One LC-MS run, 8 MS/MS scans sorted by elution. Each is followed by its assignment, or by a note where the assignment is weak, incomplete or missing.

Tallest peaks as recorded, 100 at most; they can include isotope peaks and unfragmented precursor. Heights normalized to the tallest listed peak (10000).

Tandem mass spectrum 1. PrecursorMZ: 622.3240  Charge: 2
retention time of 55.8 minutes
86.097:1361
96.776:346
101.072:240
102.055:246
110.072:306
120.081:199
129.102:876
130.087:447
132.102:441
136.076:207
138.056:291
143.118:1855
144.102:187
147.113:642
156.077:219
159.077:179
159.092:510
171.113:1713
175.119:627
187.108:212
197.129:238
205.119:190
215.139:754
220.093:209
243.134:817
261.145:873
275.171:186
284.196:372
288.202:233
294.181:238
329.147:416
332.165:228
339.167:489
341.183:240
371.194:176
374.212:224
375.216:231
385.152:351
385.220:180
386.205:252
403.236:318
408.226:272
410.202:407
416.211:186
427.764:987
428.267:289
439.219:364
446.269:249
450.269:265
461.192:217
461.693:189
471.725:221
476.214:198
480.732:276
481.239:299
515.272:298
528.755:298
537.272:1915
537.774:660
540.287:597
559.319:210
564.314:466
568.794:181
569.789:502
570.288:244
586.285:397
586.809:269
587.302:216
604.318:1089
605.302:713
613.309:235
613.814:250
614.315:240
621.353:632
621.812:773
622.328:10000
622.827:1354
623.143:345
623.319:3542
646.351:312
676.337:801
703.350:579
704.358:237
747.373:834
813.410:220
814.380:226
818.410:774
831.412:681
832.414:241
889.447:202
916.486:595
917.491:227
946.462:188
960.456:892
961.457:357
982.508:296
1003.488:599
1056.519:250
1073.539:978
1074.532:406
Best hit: AVLEQYHQQK (prob. 0.99)
Peak labels:
precursor^2: 622.328
y8^2: 537.272
a2: 143.118
b2: 171.113
L/I immonium: 86.097
precursor^2 M+1: 622.827
y8: 1073.539
y7: 960.456
y1-H2O: 129.102
y6: 831.412
y8^2 M+1: 537.774
y1: 147.113
y4: 540.287
y5: 703.350
y1-NH3: 130.087
y8 M+1: 1074.532
b3: 284.196
y7 M+1: 961.457
y3: 403.236
H immonium: 110.072
y7^2 M+1: 481.239
y8-NH3^2: 528.755
y7^2: 480.732
y9^2: 586.809
y3-NH3: 386.205
y8-NH3: 1056.519
precursor-NH3^2: 613.814
E immonium: 102.055
y6 M+1: 832.414
precursor-NH3^2 M+1: 614.315
Q immonium: 101.072
y5 M+1: 704.358
y6-NH3: 814.380
y7-H2O^2: 471.725
y9^2 M+1: 587.302
Y immonium: 136.076
y2: 275.171
y6^2: 416.211
y3-H2O: 385.220
int(LEQ): 371.194

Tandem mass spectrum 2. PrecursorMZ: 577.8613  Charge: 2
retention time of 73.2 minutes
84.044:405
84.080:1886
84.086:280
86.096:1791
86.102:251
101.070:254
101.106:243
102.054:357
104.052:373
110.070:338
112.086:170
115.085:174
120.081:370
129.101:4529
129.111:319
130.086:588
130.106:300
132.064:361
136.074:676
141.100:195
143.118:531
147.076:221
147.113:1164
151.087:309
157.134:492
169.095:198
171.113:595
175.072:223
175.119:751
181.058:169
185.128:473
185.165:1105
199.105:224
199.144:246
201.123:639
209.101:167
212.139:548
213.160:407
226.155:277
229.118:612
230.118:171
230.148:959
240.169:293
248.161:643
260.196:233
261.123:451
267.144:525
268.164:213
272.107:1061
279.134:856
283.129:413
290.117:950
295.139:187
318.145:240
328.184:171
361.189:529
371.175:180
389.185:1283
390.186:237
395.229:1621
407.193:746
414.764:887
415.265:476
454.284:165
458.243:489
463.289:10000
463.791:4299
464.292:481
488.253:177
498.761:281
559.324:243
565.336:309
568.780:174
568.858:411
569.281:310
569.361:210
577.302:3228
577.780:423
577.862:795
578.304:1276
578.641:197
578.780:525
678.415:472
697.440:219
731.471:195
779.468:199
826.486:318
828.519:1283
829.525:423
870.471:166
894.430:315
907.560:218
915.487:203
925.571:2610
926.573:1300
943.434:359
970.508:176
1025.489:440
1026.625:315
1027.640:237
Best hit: KTPPASVLITK (prob. 0.99)
Peak labels:
y9^2: 463.289
y1-H2O: 129.101
y9^2 M+1: 463.791
y9: 925.571
K-NH3 immonium: 84.080
L/I immonium: 86.096
y9 M+1: 926.573
y8: 828.519
y1: 147.113
b2: 230.148
y8^2: 414.764
precursor^2: 577.862
y2: 248.161
y1-NH3: 130.086
b2-H2O: 212.139
y9^2 M+2: 464.292
y8^2 M+1: 415.265
y8 M+1: 829.525
precursor-H2O^2: 568.858
y10: 1026.625
int(PPASVL): 565.336
y1-H2O M+1: 130.106
a1: 101.106
y10 M+1: 1027.640
b9: 907.560
precursor-H2O^2 M+1: 569.361
y7: 731.471
b9^2: 454.284

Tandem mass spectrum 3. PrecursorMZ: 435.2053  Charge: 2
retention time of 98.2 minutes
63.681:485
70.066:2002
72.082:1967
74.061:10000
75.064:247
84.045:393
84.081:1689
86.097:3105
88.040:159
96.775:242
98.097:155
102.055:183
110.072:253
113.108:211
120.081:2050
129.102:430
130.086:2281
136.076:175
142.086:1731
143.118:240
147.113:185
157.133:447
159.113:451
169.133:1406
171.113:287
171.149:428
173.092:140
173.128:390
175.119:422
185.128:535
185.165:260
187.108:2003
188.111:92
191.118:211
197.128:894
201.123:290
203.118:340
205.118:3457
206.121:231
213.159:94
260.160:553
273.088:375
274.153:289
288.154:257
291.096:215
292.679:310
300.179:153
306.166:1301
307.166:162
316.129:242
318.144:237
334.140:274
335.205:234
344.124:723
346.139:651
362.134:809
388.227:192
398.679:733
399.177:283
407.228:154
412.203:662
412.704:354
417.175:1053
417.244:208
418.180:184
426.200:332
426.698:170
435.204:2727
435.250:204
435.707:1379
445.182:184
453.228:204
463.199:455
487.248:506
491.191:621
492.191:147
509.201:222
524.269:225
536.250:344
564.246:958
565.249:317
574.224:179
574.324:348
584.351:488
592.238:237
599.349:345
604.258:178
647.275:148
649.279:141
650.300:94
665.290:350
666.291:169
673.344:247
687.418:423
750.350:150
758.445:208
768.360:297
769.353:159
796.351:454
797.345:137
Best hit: VMDAFMR (prob. 0.55); else something unlisted (prob. 0.45)
Peak labels:
precursor^2: 435.204
F immonium: 120.081
V immonium: 72.082
precursor^2 M+1: 435.707
y2: 306.166
b4: 417.175
b5: 564.246
b3: 346.139
y1: 175.119
a5: 536.250
a2: 203.118
precursor-H2O^2: 426.200
b5 M+1: 565.249
a3: 318.144
y4: 524.269
y3: 453.228
b4 M+1: 418.180
precursor-H2O^2 M+1: 426.698
y2 M+1: 307.166
D immonium: 88.040

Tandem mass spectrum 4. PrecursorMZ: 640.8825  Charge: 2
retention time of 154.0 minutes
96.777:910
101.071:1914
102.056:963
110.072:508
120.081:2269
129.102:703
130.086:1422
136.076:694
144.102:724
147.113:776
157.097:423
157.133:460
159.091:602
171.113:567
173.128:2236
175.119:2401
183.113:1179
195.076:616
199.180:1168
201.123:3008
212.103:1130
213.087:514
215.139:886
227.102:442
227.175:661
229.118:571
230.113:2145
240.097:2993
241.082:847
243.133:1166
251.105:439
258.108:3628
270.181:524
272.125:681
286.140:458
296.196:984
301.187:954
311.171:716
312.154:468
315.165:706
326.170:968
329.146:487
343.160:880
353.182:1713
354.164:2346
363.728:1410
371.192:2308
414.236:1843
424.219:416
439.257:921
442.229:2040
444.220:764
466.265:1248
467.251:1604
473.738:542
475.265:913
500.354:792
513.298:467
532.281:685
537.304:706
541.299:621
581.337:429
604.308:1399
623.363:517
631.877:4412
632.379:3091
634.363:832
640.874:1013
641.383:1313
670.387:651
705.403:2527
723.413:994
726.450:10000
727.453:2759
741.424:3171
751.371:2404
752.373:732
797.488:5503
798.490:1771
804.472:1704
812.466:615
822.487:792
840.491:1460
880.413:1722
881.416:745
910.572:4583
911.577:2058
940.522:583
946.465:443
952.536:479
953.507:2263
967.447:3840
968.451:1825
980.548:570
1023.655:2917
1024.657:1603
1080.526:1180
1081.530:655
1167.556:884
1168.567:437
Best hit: QEILAPEIIVR (prob. 0.99)
Peak labels:
y6: 726.450
y7: 797.488
y8: 910.572
precursor-H2O^2: 631.877
b2: 258.108
precursor-H2O^2 M+1: 632.379
b2-H2O: 240.097
y9: 1023.655
y6 M+1: 727.453
y1: 175.119
b3-NH3: 354.164
b3: 371.192
a2: 230.113
y8 M+1: 911.577
a1: 101.071
y7 M+1: 798.490
b3-H2O: 353.182
b4-NH3: 467.251
y9 M+1: 1024.657
y6^2: 363.728
precursor^2 M+1: 641.383
b4-H2O: 466.265
int(IL-CO): 199.180
int(EI): 243.133
precursor^2: 640.874
E immonium: 102.056
int(EI-CO): 215.139
b2-NH3: 241.082
y4: 500.354
b5-H2O: 537.304
int(IL): 227.175
int(PE): 227.102

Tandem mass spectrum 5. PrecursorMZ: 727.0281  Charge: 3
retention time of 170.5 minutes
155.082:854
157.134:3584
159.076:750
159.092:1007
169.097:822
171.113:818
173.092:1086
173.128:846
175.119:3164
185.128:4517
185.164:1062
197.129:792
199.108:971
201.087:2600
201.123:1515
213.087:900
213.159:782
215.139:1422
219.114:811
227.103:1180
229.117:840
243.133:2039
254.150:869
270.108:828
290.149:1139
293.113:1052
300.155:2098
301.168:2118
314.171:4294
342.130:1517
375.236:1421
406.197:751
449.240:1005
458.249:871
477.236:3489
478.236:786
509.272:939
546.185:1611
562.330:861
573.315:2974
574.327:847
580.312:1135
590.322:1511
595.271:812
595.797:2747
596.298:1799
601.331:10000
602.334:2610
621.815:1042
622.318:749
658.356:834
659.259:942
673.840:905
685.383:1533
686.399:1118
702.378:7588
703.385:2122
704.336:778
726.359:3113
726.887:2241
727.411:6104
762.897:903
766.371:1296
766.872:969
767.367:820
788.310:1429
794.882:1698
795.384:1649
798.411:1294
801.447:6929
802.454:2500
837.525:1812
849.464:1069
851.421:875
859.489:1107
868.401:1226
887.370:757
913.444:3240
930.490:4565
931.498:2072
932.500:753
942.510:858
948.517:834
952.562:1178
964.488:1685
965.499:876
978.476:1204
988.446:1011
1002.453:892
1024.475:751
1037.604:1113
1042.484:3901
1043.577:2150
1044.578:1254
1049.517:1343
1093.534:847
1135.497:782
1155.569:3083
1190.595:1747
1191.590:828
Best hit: ALEYIGPDEM[Oxidation]LEVTPESIR as its M+1 isotope (prob. 0.99)
Peak labels:
y5: 601.331
y6: 702.378
y7: 801.447
y8: 930.490
b2: 185.128
b3: 314.171
a2: 157.134
b4: 477.236
y1: 175.119
y5 M+1: 602.334
y7 M+1: 802.454
y9: 1043.577
y6 M+1: 703.385
y5^2: 301.168
y8 M+1: 931.498
int(LE): 243.133
y10: 1190.595
y14^2: 794.882
y14^2 M+1: 795.384
int(PDE): 342.130
int(VT): 201.123
b5: 590.322
int(LE-CO): 215.139
y3: 375.236
y13^2: 766.371
y9 M+1: 1044.578
int(PE): 227.103
int(EY): 293.113
a4: 449.240
int(TP): 199.108
y13^2 M+1: 766.872
int(PD): 213.087
y15^2: 851.421
a5: 562.330
int(GP): 155.082
int(VT-CO): 173.128
int(EV): 229.117
int(GPD): 270.108
y10 M+1: 1191.590
y13^2 M+2: 767.367
int(IG): 171.113
b4 M+1: 478.236
b10: 1135.497
y8 M+2: 932.500
int(LEY): 406.197

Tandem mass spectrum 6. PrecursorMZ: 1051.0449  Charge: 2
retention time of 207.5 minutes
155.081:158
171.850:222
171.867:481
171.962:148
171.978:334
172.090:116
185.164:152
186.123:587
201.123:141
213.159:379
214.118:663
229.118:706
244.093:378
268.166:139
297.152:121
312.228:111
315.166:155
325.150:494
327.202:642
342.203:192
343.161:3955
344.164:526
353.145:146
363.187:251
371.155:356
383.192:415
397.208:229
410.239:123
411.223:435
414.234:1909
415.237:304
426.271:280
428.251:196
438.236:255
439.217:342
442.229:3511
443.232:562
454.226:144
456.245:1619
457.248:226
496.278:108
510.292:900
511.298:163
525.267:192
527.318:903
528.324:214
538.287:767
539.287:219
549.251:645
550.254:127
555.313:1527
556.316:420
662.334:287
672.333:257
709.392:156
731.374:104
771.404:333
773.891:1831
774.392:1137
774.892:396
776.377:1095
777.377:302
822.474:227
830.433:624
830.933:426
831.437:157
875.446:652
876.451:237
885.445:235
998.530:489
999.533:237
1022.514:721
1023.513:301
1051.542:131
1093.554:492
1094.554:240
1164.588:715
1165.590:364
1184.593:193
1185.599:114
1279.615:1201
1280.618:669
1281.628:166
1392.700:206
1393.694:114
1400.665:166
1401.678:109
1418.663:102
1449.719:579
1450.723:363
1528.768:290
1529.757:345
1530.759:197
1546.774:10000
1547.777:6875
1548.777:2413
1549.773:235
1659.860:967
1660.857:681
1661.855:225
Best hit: VENVLPGIDAAFVNIGESEK (prob. 0.99)
Peak labels:
y15: 1546.774
y15 M+1: 1547.777
b3: 343.161
b4: 442.229
y15 M+2: 1548.777
a4: 414.234
y15^2: 773.891
int(ENVL): 456.245
b5: 555.313
y12: 1279.615
y15^2 M+1: 774.392
y7: 776.377
y16: 1659.860
a5: 527.318
b5-NH3: 538.287
y9: 1022.514
y11: 1164.588
b2: 229.118
y16 M+1: 1660.857
y12 M+1: 1280.618
int(NV): 214.118
y8: 875.446
y5: 549.251
int(NVL): 327.202
y16^2: 830.433
int(NV-CO): 186.123
y14: 1449.719
b4 M+1: 443.232
b3 M+1: 344.164
b3-H2O: 325.150
y10: 1093.554
y16^2 M+1: 830.933
b5 M+1: 556.316
int(PGID): 383.192
y15^2 M+2: 774.892
int(VL): 213.159
int(EN): 244.093
y11 M+1: 1165.590
y14 M+1: 1450.723
y15-NH3: 1529.757
a4 M+1: 415.237
y7 M+1: 777.377
y9 M+1: 1023.513
y15-H2O: 1528.768
y6: 662.334
y3: 363.187
y10 M+1: 1094.554
y8 M+1: 876.451
y15 M+3: 1549.773
b8: 822.474
int(ENVL) M+1: 457.248
y16 M+2: 1661.855
b5-NH3 M+1: 539.287
a5 M+1: 528.324
y13: 1392.700
y15-NH3 M+1: 1530.759
int(PGIDAA): 525.267
y12 M+2: 1281.628
int(PG): 155.081
y16^2 M+2: 831.437
b7: 709.392
a3: 315.166
int(VL-CO): 185.164
int(PGIDA): 454.226
a2: 201.123
int(LPG): 268.166
y5 M+1: 550.254
y13 M+1: 1393.694

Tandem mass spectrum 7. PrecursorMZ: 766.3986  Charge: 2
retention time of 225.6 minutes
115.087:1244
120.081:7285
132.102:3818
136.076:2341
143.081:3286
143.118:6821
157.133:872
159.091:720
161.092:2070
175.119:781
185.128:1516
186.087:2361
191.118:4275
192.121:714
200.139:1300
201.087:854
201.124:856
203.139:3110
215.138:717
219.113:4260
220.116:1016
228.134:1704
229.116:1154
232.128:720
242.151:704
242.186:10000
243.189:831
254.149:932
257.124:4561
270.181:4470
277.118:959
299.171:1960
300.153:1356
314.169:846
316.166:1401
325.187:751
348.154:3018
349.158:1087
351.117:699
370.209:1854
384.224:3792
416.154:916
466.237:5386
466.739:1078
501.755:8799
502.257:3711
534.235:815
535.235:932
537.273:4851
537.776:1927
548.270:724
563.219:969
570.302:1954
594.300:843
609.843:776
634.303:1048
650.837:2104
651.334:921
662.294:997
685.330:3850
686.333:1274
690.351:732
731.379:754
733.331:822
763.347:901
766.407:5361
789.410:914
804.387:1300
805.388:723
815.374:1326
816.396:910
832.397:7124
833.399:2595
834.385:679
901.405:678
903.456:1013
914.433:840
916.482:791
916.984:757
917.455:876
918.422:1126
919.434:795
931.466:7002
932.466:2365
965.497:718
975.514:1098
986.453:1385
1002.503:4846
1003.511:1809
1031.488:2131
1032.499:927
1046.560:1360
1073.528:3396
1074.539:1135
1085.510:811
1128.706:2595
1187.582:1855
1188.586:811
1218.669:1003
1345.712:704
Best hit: [Carbamidomethyl]-LVNWDFVAANLAAA (prob. 0.60); else something unlisted (prob. 0.40)
Peak labels:
a2: 242.186
F immonium: 120.081
b6: 832.397
b7: 931.466
a1: 143.118
precursor^2: 766.407
b8: 1002.503
int(AAN): 257.124
b2: 270.181
b5: 685.330
b3: 384.224
y2-H2O: 143.081
b6 M+1: 833.399
b7 M+1: 932.466
y2: 161.092
int(ANL): 299.171
b4: 570.302
b10: 1187.582
int(AANL): 370.209
b8 M+1: 1003.511
b6-NH3: 815.374
b5 M+1: 686.333
int(NWDF): 563.219
int(NWD): 416.154
b7-NH3: 914.433
a2 M+1: 243.189
b10 M+1: 1188.586
W immonium: 159.091
y3: 232.128
int(VAA): 242.151

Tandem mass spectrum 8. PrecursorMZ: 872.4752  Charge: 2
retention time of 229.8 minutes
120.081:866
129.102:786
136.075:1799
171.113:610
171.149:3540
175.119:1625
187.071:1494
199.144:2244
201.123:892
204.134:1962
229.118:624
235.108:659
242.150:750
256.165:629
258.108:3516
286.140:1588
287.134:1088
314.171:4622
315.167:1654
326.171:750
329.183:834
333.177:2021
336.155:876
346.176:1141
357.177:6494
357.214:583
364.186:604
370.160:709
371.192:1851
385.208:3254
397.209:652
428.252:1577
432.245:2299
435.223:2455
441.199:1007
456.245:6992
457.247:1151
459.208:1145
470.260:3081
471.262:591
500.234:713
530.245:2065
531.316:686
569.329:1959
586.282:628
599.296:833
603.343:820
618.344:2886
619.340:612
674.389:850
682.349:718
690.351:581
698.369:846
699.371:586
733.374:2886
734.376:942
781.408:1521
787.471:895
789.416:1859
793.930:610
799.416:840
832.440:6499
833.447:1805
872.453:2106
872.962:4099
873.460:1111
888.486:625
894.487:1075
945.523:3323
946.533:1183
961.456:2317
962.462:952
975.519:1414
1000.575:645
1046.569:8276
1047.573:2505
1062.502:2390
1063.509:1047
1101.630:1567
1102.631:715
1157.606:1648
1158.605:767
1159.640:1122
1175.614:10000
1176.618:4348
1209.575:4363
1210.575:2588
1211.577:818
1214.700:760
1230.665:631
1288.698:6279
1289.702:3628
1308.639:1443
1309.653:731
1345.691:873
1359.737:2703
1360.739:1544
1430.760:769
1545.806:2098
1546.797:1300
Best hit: VVDAAIDTIIDSVVEGK (prob. 0.99)
Peak labels:
y11: 1175.614
b5: 456.245
int(VDAA): 357.177
y12: 1288.698
b3: 314.171
y11 M+1: 1176.618
y12 M+1: 1289.702
a2: 171.149
int(DAA): 258.108
b4: 385.208
y6: 618.344
y7: 733.374
y13: 1359.737
y4: 432.245
b2: 199.144
y15: 1545.806
y3: 333.177
y2: 204.134
b6: 569.329
int(DAAI): 371.192
y3-H2O: 315.167
y11-H2O: 1157.606
int(VDA): 286.140
a5: 428.252
y13 M+1: 1360.739
y15 M+1: 1546.797
b5 M+1: 457.247
y7 M+1: 734.376
y1-H2O: 129.102
y11-H2O M+1: 1158.605
y5: 531.316
int(AAI): 256.165
y6 M+1: 619.340
a4: 357.214

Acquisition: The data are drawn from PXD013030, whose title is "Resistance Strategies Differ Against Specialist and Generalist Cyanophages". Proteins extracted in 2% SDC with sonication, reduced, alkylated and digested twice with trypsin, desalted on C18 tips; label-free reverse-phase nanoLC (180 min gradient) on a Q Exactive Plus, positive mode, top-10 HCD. Recorded for this sample: organism: Synechococcus; treatment: cyanophage infection. Peptides were produced with trypsin as the protease. Fragmentation was carried out by HCD.